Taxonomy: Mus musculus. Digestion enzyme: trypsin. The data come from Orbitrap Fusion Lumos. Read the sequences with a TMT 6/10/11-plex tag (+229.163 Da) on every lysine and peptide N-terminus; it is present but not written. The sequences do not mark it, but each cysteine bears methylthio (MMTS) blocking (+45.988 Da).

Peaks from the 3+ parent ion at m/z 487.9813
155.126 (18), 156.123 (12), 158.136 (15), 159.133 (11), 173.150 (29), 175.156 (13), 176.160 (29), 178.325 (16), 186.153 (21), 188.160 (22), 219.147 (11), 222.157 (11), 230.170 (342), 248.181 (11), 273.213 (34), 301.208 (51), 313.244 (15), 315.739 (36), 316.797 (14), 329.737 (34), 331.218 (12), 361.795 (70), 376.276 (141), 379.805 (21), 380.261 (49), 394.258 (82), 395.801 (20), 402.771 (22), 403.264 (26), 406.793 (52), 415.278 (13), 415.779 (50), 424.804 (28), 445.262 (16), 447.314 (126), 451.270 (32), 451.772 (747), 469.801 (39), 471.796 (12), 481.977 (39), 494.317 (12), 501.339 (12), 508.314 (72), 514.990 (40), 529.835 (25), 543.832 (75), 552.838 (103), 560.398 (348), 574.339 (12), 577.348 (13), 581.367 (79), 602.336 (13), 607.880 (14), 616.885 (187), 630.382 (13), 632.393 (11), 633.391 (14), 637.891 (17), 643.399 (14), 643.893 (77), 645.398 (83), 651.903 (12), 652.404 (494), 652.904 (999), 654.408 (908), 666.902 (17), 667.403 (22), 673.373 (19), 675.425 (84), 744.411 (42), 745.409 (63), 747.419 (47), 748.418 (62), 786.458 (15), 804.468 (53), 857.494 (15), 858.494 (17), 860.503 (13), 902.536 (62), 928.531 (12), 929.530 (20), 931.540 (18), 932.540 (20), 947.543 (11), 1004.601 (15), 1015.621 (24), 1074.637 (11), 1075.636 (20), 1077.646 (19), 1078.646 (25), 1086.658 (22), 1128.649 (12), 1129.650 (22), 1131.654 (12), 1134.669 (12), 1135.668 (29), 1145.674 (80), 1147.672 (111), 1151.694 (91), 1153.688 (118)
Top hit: AKEDLAK, 99%
Modified residues: only the fixed ones; Elemental formula: C57[13C]12H119N12[15N]3O18; Monoisotopic mass: 1460.9171 Da; Share of listed intensity explained: 34%; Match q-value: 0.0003; Precursor neutral mass: 1460.922 Da
Peak identities:
mz,ion
376.276,y_1+
447.314,y_2+
560.398,y_3+
675.425,y_4+
804.468,y_5+
581.367,y_6++
301.208,b_1+
329.737,b_2++
394.258,b_3++
902.536,b_4+
451.772,b_4++
1015.621,b_5+
508.314,b_5++
1086.658,b_6+
543.832,b_6++
786.458,y_5-H2O+
273.213,a_1+
481.977,precursor-H2O+++
602.336,KED internal
230.170,intact tag